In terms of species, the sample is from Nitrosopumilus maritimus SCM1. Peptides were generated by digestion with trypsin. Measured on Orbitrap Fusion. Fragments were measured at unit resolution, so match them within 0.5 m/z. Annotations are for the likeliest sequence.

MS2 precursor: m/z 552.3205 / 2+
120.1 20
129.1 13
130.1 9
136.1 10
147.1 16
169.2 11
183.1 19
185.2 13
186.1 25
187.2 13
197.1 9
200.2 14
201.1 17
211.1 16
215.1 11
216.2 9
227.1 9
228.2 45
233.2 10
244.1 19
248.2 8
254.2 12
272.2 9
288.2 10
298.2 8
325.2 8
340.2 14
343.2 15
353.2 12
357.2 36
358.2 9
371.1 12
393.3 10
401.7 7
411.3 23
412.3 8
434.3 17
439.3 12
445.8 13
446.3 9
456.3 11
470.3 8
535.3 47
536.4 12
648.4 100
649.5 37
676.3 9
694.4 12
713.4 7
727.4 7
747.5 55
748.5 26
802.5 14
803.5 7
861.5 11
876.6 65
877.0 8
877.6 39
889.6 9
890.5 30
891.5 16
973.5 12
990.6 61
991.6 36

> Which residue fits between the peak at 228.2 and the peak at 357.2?
gap=129.0; residue=glutamate (E); residue mass=129.0

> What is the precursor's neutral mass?
1102.626 Da, where the mass equals 2 times (m/z − 1.00728).

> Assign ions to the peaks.
mz,ion
648.4,y6+
876.6,y8+
990.6,y9+
747.5,y7+
535.3,y5+
228.2,b2+
649.5,y6+ M+1
357.2,b3+
991.6,y9+ M+1
748.5,y7+ M+1
434.3,y4+
211.1,b2-NH3+
147.1,y1+
340.2,b3-NH3+
200.2,a2+
129.1,y1-H2O+
439.3,b4-NH3+
973.5,y9-NH3+
536.4,y5+ M+1
456.3,b4+
358.2,b3+ M+1
325.2,y6++

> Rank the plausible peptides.
* INEVITSSLK - 0.99

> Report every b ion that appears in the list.
b2, b3 and b4.

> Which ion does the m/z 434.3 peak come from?
At m/z 434.3: y4+, corresponding to the last 4 residues (SSLK), charge 1+.

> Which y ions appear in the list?
y1, y4, y5, y6, y7, y8 and y9.